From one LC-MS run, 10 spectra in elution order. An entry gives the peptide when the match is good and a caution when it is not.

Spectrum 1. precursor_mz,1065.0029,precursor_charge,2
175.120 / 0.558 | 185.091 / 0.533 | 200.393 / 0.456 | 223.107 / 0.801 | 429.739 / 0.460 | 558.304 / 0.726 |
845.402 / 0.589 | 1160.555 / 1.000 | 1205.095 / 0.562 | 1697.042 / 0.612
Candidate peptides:
1. SYTTTTTNVVSEGTESPAQR (confidence 60%)
Observed mass: 2127.991 Da
Labelled peaks: {"y11": 1160.555, "a2": 223.107, "y5": 558.304, "y8": 845.402, "y1": 175.120, "internal SP": 185.091}

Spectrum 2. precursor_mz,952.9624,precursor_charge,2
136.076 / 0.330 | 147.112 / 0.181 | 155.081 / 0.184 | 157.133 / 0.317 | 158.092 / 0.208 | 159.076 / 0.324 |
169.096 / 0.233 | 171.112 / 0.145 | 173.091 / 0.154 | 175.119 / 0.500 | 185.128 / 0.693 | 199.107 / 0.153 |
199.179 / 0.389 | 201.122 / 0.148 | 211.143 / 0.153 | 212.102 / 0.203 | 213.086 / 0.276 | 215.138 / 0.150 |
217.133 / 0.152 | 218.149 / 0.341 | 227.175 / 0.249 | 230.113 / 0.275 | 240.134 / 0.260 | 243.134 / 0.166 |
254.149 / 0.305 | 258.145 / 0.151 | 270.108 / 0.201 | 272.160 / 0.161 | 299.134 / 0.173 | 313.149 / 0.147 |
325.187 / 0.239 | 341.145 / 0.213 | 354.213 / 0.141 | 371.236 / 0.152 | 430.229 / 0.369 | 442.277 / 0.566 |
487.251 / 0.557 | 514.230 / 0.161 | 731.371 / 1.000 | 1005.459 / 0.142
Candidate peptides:
1. ILEAQSAADADFDDAPVR at M+1 (confidence 35%)
2. LAVSASAAETSADPFGPDAK (confidence 30%)
More than one peptide fits the precursor and some of the fragments.
Observed mass: 1903.910 Da (M+1 peak)
Labelled peaks, assuming the first: {"y4": 442.277, "y1": 175.119, "a2": 199.179, "internal SAA": 230.113, "b2": 227.175, "y1-17": 158.092, "internal SAA-18": 212.102, "y3": 371.236, "y9": 1005.459, "y3-17": 354.213}

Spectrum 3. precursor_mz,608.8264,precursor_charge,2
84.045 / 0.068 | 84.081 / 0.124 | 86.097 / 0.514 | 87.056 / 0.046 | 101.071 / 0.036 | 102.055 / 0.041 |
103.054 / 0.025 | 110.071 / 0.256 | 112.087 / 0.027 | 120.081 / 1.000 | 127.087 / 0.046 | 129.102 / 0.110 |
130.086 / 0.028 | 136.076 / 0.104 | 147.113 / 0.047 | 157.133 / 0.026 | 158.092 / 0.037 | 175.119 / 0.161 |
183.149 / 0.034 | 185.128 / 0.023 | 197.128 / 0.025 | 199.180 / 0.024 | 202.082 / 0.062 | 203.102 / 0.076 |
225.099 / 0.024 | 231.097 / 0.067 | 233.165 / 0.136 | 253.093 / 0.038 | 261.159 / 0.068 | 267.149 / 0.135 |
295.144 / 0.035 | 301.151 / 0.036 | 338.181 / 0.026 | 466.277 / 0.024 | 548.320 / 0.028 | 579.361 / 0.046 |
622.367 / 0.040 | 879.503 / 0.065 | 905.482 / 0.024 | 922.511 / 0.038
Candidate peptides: no peptide assigned
Observed mass: 1215.638 Da

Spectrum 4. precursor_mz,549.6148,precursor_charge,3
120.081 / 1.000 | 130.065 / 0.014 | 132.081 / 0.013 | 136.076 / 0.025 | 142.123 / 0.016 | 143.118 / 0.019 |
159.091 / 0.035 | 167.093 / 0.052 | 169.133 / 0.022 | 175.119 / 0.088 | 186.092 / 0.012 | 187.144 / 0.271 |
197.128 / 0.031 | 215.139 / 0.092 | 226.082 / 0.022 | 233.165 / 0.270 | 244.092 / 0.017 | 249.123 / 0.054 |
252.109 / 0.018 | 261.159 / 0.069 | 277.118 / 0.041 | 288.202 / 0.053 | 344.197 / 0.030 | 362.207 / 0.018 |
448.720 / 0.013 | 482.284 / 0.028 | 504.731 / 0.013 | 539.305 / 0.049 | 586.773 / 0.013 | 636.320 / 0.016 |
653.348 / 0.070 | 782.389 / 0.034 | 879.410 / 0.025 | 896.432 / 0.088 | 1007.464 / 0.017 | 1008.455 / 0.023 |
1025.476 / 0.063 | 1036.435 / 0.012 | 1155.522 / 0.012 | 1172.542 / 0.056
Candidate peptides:
1. FLTLFENENGH(+57.02)IR (confidence 90%)
Mass error: +0.8 ppm
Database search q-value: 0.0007
Observed mass: 1645.823 Da
Order not fixed by the main ion series: F1-L2
Labelled peaks: {"immonium F": 120.081, "internal LT-28": 187.144, "a2": 233.165, "internal LT": 215.139, "y1": 175.119, "y7": 896.432, "y5": 653.348, "b2": 261.159, "y8": 1025.476, "y9": 1172.542, "internal FE-28": 249.123, "y2": 288.202, "y4": 539.305, "internal FE": 277.118, "y6": 782.389, "internal LT-18": 197.128, "b3-18": 344.197, "y3": 482.284, "y7-17": 879.410, "y8-17": 1008.455, "internal EN-18": 226.082, "b3": 362.207, "internal GH(+57.02)": 252.109, "internal EN": 244.092, "y8-18": 1007.464, "y5-17": 636.320, "y9^2+": 586.773, "y8-17^2+": 504.731, "y7^2+": 448.720, "y9-17": 1155.522}

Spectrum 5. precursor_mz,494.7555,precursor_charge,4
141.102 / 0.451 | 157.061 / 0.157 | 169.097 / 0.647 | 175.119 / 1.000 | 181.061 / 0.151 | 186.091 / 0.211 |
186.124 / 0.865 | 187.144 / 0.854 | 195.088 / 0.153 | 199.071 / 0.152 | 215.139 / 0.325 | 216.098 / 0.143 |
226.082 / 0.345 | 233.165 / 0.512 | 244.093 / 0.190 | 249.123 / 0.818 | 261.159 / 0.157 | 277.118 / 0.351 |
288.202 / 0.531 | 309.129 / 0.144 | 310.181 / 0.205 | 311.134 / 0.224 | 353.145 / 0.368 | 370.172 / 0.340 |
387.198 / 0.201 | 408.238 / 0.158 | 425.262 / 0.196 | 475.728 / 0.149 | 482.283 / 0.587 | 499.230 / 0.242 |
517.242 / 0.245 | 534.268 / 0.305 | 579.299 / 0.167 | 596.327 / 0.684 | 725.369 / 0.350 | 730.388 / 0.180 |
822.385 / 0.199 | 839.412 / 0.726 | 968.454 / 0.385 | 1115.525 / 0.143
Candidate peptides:
1. (+57.02)-SNKFLTLFENENGHIR (confidence 60%)
2. SNK(+57.02)FLTLFENENGHIR (confidence 15%)
The site of the modification is ambiguous.
Observed mass: 1974.993 Da
Labelled peaks, assuming the first: {"y1": 175.119, "internal LT-28": 187.144, "internal FE-28": 249.123, "y7": 839.412, "y5": 596.327, "y4": 482.283, "y2": 288.202, "internal FL-28": 233.165, "y8": 968.454, "internal FE": 277.118, "y6": 725.369, "internal EN-18": 226.082, "b3-17": 370.172, "internal LT": 215.139, "b4": 534.268, "b4-17": 517.242, "b3": 387.198, "y7-17": 822.385, "y3": 425.262, "internal EN": 244.093, "b6-18": 730.388, "y5-17": 579.299, "y3-17": 408.238, "internal FL": 261.159, "internal GH": 195.088, "y8-18^2+": 475.728, "internal NGH": 309.129, "y9": 1115.525, "internal EN-28": 216.098}

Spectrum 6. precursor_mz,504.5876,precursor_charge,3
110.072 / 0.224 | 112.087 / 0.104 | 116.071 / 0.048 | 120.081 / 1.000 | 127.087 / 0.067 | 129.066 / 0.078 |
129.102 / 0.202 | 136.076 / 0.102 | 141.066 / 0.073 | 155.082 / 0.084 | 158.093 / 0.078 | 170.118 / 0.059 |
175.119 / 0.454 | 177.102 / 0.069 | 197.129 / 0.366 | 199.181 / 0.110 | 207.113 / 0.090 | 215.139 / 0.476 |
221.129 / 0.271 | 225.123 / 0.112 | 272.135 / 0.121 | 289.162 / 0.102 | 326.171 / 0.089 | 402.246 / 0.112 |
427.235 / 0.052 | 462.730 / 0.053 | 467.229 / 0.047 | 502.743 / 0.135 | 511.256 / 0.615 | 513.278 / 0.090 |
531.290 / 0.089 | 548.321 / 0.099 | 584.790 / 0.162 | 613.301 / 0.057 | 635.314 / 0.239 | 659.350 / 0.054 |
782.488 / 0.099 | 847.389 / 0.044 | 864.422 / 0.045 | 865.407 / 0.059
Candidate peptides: none found
Observed mass: 1510.741 Da

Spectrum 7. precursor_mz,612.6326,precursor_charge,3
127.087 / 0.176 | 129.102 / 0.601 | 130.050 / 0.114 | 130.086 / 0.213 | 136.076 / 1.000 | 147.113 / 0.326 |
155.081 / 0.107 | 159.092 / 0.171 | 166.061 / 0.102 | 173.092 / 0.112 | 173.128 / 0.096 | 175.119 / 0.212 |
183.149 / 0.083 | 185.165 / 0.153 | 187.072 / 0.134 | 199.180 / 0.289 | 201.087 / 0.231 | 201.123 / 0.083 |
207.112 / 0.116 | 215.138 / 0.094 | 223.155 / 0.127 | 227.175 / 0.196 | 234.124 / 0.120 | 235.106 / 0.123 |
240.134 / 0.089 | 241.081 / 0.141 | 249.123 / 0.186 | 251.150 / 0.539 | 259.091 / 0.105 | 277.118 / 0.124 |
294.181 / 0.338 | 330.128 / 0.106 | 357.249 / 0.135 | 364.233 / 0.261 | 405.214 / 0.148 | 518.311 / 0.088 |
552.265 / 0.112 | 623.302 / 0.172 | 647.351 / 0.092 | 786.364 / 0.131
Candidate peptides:
1. LHLK(+43.01)EEAGEYAEEFK (confidence 80%)
Observed mass: 1834.876 Da
Labelled peaks: {"immonium Y": 136.076, "y1-18": 129.102, "b2": 251.150, "y2": 294.181, "y1": 147.113, "b3": 364.233, "internal EA": 201.087, "y1-17": 130.086, "internal EF-28": 249.123, "y5": 623.302, "y3-18": 405.214, "internal EE-18": 241.081, "internal GE": 187.072, "y6": 786.364, "a2": 223.155, "internal EF": 277.118, "internal YA": 235.106, "internal YA-28": 207.112, "internal EA-28": 173.092, "y4": 552.265, "internal EEA": 330.128, "internal EE": 259.091, "b5-17": 647.351, "b4-17": 518.311}

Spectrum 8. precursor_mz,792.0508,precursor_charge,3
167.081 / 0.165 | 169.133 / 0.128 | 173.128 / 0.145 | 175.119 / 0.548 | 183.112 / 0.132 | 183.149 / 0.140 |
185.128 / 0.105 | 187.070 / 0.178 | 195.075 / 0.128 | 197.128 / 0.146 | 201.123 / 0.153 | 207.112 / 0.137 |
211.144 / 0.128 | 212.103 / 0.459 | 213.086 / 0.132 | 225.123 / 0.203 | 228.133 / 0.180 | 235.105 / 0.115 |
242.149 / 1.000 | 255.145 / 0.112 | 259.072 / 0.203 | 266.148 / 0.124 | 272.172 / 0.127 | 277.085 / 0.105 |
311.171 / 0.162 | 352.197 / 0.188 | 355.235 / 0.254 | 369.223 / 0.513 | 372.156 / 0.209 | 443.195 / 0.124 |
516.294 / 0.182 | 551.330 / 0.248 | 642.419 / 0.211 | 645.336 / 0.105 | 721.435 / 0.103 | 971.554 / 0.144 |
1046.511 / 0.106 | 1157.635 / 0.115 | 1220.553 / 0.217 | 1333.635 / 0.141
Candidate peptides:
1. EM(+15.99)LAGVNPNVIC(+71.04)C(+57.02)LQEFPPR (confidence 40%)
Observed mass: 2373.131 Da
Labelled peaks: {"internal LAG": 242.149, "y1": 175.119, "y3": 369.223, "y9": 1220.553, "b3-18": 372.156, "b2-18": 259.072, "y3-17": 352.197, "y4": 516.294, "internal AGV": 228.133, "internal VNP": 311.171, "y10": 1333.635, "b2-64": 213.086, "y2": 272.172, "b4-18": 443.195, "y2-17": 255.145, "y8": 1046.511, "b2": 277.085, "y5": 645.336}

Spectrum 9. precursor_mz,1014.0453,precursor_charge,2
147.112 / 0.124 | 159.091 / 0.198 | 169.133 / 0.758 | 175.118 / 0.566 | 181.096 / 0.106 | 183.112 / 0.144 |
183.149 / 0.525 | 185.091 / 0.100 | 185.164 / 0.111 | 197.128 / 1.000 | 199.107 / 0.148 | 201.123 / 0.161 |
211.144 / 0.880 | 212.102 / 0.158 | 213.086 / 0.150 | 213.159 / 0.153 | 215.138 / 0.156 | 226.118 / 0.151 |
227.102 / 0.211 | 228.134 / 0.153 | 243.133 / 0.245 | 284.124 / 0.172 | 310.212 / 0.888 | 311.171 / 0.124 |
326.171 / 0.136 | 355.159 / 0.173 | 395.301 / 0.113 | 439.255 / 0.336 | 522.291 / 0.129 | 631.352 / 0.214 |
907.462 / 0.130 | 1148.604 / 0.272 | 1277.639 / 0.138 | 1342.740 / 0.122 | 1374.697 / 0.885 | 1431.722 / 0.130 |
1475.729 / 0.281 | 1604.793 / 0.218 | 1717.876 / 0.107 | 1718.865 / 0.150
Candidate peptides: no reliable match
Observed mass: 2026.076 Da

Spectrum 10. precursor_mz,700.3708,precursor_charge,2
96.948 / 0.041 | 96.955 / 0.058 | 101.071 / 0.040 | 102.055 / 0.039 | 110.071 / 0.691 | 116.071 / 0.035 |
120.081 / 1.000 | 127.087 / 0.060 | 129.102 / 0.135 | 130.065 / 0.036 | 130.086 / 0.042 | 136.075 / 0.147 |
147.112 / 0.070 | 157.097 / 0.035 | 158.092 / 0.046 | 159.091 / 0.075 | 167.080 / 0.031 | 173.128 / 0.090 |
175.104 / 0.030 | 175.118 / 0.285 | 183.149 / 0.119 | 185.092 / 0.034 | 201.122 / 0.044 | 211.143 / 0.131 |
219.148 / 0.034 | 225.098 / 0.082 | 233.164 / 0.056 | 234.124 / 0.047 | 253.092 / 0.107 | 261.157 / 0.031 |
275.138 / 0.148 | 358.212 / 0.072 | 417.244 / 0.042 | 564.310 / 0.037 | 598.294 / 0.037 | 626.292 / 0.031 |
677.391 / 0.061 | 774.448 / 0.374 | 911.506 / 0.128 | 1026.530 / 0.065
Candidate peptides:
1. (+27.99)-VFVDHPLFLER (confidence 85%)
Mass error: -1.8 ppm
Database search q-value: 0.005
Observed mass: 1398.727 Da
Order not fixed by the main ion series: V1-F2, L9-E10
Labelled peaks: {"immonium F": 120.081, "immonium H": 110.071, "y6": 774.448, "y1": 175.118, "b2": 275.138, "internal PL": 211.143, "y7": 911.506, "internal PL-28": 183.149, "internal DH": 253.092, "internal DH-28": 225.098, "internal PLF": 358.212, "y8": 1026.530, "y5": 677.391, "internal LF-28": 233.164, "y1-17": 158.092, "y3": 417.244, "immonium E": 102.055, "y4": 564.310, "a5": 598.294, "internal LF": 261.157, "b5": 626.292}

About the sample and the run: Protein cleavage by trypsin. Fragmentation by HCD.